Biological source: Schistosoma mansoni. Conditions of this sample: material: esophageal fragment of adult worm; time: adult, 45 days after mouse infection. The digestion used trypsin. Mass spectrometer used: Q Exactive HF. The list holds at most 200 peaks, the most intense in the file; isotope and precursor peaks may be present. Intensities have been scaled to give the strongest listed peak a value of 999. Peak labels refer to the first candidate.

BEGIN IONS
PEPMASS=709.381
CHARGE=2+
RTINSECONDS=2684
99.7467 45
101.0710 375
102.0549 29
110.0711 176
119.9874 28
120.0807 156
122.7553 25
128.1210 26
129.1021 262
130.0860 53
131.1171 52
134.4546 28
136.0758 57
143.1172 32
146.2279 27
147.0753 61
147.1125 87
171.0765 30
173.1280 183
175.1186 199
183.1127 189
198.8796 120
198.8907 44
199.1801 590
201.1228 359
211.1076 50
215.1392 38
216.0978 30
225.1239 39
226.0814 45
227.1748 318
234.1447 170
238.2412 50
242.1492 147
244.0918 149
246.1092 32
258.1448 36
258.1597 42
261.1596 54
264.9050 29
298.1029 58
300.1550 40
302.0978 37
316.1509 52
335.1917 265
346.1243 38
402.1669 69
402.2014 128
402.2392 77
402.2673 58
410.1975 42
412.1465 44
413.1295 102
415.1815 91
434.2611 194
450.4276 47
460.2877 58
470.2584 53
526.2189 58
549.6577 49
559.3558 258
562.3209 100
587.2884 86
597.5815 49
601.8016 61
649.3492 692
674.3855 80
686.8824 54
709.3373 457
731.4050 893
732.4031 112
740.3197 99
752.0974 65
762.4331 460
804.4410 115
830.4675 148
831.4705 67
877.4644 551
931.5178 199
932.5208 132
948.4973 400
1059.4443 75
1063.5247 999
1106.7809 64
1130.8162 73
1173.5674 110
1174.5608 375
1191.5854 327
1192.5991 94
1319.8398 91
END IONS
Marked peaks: 147.1125 y1 +K; 234.1447 y2 +S; 335.1917 y3 +T; 434.2611 y4 +V; 562.3209 y5 +Q; 649.3492 y6 +S; 762.4331 y7 +L; 877.4644 y8 +D; 948.4973 y9 +A; 1063.5247 y10 +D; 1191.5854 y11 +Q; 227.1748 b2 +IL; 470.2584 b4 +QD; 129.1021 y1-18; 130.0860 y1-17; 1173.5674 y11-18; 1174.5608 y11-17; 587.2884 y11-18^2; 199.1801 a2; 173.1280 int. LS-28; 183.1127 int. LS-18; 201.1228 int. LS; 216.0978 int. SQ; 242.1492 int. LQ; 244.0918 int. QD; 300.1550 int. ADL; 302.0978 int. DAD; 316.1509 int. DLS; 415.1815 int. DADL; 101.0710 immonium Q; 1192.5991 y11 iso1
Best hit: ILQDADLSQVTSK 99%
Modified residues: none
Theoretical neutral mass: 1416.7460 Da
Matched intensity: 59%
Bonds covered: 11 of 12
Protein: SWIB domain-containing protein (G4V889)
Residues: 16-28
Neutral mass: 1416.747 Da
Order taken from the database: none
Likely co-fragmented peptide: EVDGDTM[Oxidation]KTTVTVGDVTAIR, 3+, precursor 708.69. Ions: 175.1186 y1; 460.2877 y4; 559.3558 y5; 674.3855 y6; 731.4050 y7; 830.4675 y8; 931.5178 y9